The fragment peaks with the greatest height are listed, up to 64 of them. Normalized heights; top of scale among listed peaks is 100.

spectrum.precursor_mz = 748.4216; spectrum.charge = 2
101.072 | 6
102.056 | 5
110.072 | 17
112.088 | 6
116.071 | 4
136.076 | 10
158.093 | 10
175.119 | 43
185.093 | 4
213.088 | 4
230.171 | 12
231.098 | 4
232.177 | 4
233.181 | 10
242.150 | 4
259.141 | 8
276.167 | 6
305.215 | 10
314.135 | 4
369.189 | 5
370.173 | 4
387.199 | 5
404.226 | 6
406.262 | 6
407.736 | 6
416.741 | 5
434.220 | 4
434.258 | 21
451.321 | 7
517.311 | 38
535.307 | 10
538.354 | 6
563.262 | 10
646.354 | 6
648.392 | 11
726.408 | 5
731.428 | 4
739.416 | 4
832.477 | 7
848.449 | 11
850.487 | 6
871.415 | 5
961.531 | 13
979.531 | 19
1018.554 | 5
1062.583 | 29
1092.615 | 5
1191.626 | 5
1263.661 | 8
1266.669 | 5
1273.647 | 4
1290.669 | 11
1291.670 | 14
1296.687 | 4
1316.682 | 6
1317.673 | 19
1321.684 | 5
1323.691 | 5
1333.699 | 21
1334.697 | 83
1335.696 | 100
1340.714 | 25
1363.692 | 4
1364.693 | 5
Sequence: (+304.21)-ETLTTELQTR, 0.99
Modifications: a TMTpro tag on the N-terminus
Precursor mass error: +4.8 ppm
Bond coverage: 8 of 9
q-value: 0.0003
Source protein: Polycomb protein Suz12 (Suz12, Q80U70)
Protein positions: 406-415
Protein's organism: Mus musculus
Residues whose order the peaks leave open: none
Peak labels:
ion	m/z
imm Q	101.072
imm E	102.056
imm R-NH3	112.088
y1-NH3	158.093
y1	175.119
y2-NH3	259.141
y2	276.167
whole tag	305.215
y3-NH3	387.199
y3	404.226
a1	406.262
b1	434.258
y4	517.311
b2	535.307
y5	646.354
b3	648.392
b4-H2O	731.428
parent-H2O 2+	739.416
b5-H2O	832.477
y7	848.449
b5	850.487
y8	961.531
b6	979.531
y9	1062.583
b7	1092.615

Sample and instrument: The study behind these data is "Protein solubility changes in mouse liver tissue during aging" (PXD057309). The sample under study is from Mus musculus. Experimental condition: run type: fraction series; material: liver; fraction: 22. Protease for the digest: trypsin. Fragmentation: HCD; instrument: Orbitrap Exploris 480.